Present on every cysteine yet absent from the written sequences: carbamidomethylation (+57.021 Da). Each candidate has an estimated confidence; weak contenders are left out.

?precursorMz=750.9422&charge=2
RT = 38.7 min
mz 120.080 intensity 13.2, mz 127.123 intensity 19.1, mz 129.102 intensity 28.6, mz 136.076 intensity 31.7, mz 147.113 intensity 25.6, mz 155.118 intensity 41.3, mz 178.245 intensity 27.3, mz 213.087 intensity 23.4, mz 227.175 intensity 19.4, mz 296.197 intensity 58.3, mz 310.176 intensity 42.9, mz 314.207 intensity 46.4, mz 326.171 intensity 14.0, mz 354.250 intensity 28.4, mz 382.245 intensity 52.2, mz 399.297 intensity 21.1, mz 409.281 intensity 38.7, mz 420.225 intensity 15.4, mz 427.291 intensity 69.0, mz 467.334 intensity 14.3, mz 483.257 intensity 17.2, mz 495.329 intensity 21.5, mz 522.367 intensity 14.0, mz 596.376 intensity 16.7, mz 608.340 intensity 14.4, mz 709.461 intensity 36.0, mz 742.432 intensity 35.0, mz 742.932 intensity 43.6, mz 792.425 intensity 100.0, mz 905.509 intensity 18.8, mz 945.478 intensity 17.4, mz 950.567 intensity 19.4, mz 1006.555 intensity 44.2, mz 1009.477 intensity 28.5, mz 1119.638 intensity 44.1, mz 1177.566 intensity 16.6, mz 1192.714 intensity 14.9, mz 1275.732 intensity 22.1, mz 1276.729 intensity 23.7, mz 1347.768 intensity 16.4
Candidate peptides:
1. [Delta:H(2)C(2)]-KAGVITLPSGLQYK (highly likely)
Intensity explained: 78%
Cleavages seen: 10 of 13
Precursor neutral mass: 1499.870 Da
Residues the ladder does not order: G3-V4, P8-S9, L11-Q12
Assignments:
- 147.113: y1
- 310.176: y2
- 608.340: y5
- 792.425: y7
- 905.509: y8
- 1006.555: y9
- 1119.638: y10
- 1275.732: y12
- 155.118: b1
- 382.245: b4
- 495.329: b5
- 596.376: b6
- 709.461: b7
- 950.567: b10
- 129.102: y1-H2O
- 420.225: y3-H2O
- 127.123: a1
- 354.250: a4
- 467.334: a5
- 742.432: p-NH3++
- 296.197: int VIT-H2O
- 314.207: int VIT
- 427.291: int VITL
- 483.257: int PSGLQ
- 136.076: imm Y
- 742.932: p-NH3++ 13C
- 1276.729: y12 13C

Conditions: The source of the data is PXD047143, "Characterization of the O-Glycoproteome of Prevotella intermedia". The sample originates from Prevotella intermedia ATCC 25611 = DSM 20706. Sample conditions: strain: ATCC 25611. Proteolytic enzyme: trypsin. Data were collected on Orbitrap Fusion Lumos.